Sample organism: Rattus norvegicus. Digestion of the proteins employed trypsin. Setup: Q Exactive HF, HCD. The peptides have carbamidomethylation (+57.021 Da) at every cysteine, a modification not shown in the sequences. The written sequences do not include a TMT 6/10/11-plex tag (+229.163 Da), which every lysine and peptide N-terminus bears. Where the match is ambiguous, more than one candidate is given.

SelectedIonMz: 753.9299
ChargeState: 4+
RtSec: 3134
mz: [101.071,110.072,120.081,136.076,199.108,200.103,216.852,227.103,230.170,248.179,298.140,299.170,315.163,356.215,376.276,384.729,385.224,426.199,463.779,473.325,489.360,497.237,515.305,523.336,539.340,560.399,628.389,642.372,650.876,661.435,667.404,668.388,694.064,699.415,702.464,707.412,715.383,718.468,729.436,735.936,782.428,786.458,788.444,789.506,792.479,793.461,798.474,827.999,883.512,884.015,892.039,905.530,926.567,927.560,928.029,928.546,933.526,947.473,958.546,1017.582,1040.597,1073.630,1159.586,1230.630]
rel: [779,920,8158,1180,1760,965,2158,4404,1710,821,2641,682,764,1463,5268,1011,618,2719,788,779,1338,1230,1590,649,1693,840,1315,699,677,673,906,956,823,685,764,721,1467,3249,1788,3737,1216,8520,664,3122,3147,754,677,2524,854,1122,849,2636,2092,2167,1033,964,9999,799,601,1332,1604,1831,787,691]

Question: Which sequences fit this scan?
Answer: GVEITGFPEAQALGLQVFHAGTALK
Confidence in the match: 99%

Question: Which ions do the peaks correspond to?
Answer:
ion	m/z
y1	376.276
y2	489.360
y3	560.399
y5	718.468
y6	789.506
y7	926.567
y7²⁺	463.779
y8	1073.630
y10²⁺	650.876
y12²⁺	735.936
y13²⁺	792.479
y14²⁺	827.999
y15²⁺	892.039
y18²⁺	1040.597
y18³⁺	694.064
b3	515.305
b4	628.389
b5	729.436
b6	786.458
b7	933.526
y10-NH3²⁺	642.372
y15-NH3²⁺	883.512
a7	905.530
internal PE-CO	199.108
internal AQ	200.103
internal PE	227.103
internal PEA	298.140
internal GLQ	299.170
internal PEAQ	426.199
internal PEAQA	497.237
Imm-Q	101.071
Imm-H	110.072
Imm-F	120.081
whole tag	230.170
y15-NH3²⁺ M+1	884.015